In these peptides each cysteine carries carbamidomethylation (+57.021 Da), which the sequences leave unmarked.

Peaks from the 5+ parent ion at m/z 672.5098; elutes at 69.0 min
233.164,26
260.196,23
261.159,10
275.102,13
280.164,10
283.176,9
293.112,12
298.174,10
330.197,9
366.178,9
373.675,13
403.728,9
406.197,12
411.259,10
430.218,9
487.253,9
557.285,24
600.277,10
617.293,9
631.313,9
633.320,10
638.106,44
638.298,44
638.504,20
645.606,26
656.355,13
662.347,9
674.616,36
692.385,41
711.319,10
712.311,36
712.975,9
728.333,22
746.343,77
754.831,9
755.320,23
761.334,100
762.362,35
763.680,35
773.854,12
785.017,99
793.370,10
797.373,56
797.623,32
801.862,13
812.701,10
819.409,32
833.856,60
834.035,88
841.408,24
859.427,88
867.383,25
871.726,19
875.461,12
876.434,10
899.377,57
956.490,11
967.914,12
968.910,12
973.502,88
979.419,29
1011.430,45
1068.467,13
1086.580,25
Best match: DGPGKYQLFAFISHMGTSTM[+15.9949]CGHYVCHIK, probability 0.95
Formula: C148H220N40O42S4 | Theoretical neutral mass: 3357.5192 Da | Share of listed intensity explained: 59% | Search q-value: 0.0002 | From protein: Ubiquitin carboxyl-terminal hydrolase 5 (Usp5, P56399) | Residues: 796-824
Assignments: 233.164 internal LF-CO, 260.196 y2, 261.159 internal LF, 283.176 internal PGK, 366.178 internal FAF, 373.675 b7²⁺, 430.218 b8²⁺, 557.285 y4, 600.277 b6-H2O, 645.606 y16³⁺, 656.355 y5, 674.616 y17³⁺, 712.311 y18³⁺, 728.333 b7-H2O, 746.343 b7, 761.334 y19³⁺, 785.017 y20³⁺, 801.862 y14-CH4SO²⁺, 819.409 y6, 833.856 y14²⁺, 834.035 y21³⁺, 859.427 b8, 867.383 y15-CH4SO²⁺, 871.726 y22³⁺, 899.377 y15²⁺, 967.914 y16²⁺, 979.419 y17-CH4SO²⁺, 1011.430 y17²⁺

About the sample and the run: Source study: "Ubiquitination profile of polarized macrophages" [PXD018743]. Taxonomy: Mus musculus. Recorded for this sample: material: macrophages; treatment: interleukin-4; extract: K-ε-GG ubiquitin remnant peptide enrichment. Enzymatic digestion was performed using trypsin. Setup: Q Exactive, HCD.